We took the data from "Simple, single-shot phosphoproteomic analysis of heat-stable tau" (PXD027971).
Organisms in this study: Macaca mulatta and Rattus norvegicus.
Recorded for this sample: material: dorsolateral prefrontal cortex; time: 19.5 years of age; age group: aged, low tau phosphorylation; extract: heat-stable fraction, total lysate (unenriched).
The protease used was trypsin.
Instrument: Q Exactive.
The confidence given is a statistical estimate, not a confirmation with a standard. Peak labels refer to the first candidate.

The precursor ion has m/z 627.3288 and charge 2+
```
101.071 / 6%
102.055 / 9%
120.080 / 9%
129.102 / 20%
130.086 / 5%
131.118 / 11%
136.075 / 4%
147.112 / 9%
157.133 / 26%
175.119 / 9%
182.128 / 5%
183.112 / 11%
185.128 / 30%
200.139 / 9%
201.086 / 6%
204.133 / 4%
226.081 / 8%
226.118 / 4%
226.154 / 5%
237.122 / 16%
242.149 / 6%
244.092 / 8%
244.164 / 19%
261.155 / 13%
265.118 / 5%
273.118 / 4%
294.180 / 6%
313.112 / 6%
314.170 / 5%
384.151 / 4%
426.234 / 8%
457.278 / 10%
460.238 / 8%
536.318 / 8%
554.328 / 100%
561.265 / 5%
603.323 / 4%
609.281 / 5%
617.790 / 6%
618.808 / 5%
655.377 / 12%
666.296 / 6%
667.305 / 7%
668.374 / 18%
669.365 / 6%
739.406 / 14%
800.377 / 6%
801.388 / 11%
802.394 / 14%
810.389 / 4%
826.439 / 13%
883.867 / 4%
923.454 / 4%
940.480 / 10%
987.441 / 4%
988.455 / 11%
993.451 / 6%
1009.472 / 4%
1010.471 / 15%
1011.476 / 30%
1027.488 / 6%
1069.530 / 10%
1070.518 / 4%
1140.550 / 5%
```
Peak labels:
imm E	102.055
y1-H2O	129.102
y1-NH3	130.086
y1	147.112
a2	157.133
b2	185.128
internal-AE	201.086
y2	204.133
internal-EN-H2O	226.081
internal-EN	244.092
y3	261.155
internal-NSA	273.118
internal-PPV	294.180
b3	314.170
y5	457.278
y6	554.328
precursor-NH3(2+)	618.808
y7	668.374
y8	739.406
y9	826.439
y10-NH3	923.454
y10	940.480
y11	1069.530
y12	1140.550
Best match: IAENSANPPVGGK, confident
Molecular formula: C53H88N16O19
Theoretical neutral mass: 1252.6412 Da
Precursor mass error: +1.5 ppm
Observed mass: 1252.643 Da
Stretches of unproven order: P9-V10